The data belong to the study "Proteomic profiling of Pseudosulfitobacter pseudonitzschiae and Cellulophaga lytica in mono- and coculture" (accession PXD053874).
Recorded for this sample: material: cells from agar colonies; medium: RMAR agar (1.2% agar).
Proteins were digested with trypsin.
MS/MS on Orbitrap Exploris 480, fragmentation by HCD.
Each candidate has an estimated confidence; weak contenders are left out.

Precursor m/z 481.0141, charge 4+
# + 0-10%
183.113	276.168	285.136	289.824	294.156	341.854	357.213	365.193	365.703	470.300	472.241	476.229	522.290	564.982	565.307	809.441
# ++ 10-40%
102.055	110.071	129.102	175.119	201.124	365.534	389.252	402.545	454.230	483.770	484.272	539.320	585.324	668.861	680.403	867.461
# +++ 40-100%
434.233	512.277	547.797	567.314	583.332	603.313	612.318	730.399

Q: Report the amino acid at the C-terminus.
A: The residue is arginine (R).

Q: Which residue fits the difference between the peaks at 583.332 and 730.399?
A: The gap is 147.067, which matches phenylalanine (F), residue mass 147.068.

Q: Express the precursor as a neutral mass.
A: A neutral mass of 1920.027 Da follows from (m/z − 1.00728) × 4.

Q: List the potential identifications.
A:
1. EVKDLLEAGVHFGHLTR (99%)

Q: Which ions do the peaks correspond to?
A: 434.233 = y7^2+ | 547.797 = y10^2+ | 730.399 = y6 | 567.314 = b5-18 | 603.313 = y11-18^2+ | 612.318 = y11^2+ | 512.277 = y9^2+ | 583.332 = y5 | 110.071 = immonium H | 102.055 = a1 | 454.230 = b4-18 | 867.461 = y7 | 585.324 = b5 | 365.534 = y10^3+ | 680.403 = b6-18 | 201.124 = a2 | 389.252 = y3 | 668.861 = y12^2+ | 175.119 = y1 | 483.770 = y8^2+ | 564.982 = y15^3+ | 276.168 = y2 | 472.241 = b4 | 470.300 = int(KDLL) | 365.703 = y6^2+ | 341.854 = y9^3+ | 357.213 = b3 | 289.824 = y7^3+ | 365.193 = int(AGVH) | 285.136 = int(HF) | 809.441 = b7-18 | 294.156 = int(GVH)

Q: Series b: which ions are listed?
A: b3, b4 and b5.